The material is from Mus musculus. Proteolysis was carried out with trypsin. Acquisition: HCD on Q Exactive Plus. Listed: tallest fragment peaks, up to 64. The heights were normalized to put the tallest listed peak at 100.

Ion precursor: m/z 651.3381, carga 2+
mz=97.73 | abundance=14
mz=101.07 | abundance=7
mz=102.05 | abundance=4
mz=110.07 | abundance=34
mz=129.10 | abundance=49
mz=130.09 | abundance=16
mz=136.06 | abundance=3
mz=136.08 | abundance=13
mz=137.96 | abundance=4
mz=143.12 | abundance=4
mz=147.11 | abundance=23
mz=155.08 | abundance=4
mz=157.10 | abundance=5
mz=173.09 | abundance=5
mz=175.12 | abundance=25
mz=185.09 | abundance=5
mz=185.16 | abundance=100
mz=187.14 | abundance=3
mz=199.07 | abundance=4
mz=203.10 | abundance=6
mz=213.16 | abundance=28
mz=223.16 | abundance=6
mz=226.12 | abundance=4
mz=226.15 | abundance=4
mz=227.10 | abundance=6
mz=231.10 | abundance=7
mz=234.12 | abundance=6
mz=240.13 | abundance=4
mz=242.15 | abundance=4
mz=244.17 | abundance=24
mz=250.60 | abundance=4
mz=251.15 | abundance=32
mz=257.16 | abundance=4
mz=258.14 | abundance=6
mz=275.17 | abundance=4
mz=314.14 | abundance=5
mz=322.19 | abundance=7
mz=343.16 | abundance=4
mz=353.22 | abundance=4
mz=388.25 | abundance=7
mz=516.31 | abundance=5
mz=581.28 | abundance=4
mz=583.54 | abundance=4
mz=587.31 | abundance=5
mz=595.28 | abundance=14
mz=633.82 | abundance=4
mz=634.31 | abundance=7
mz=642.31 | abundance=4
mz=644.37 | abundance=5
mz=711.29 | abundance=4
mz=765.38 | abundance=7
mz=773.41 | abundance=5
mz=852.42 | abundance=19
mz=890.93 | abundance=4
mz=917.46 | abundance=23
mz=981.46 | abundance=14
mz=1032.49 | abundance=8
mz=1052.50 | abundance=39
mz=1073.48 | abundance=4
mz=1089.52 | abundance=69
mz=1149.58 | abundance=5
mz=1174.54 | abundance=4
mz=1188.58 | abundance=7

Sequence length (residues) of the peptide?
Number of residues: 12.

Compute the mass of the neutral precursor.
Evaluating 2 × (m/z − 1.00728) gives 1300.662 Da.

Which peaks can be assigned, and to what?
147.11 → y1
275.17 → y2
388.25 → y3
516.31 → y4
644.37 → y5
773.41 → y6
917.46 → y8
1032.49 → y9
1089.52 → y10
1188.58 → y11
213.16 → b2
129.10 → y1-H2O
130.09 → y1-NH3
257.16 → y2-H2O
258.14 → y2-NH3
185.16 → a2
157.10 → internal-VG
242.15 → internal-QL
101.07 → immonium Q
102.05 → immonium E

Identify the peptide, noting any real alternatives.
IVGN(deam)GSEQQLQK
Reliability: confident
Runners-up: none close

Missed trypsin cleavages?
No missed cleavages.

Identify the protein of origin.
Rab GTPase-activating protein 1 (Rabgap1, A2AWA9), residues 51 to 62.

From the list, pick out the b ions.
b2.

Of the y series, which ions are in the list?
y1, y2, y3, y4, y5, y6, y8, y9, y10 and y11.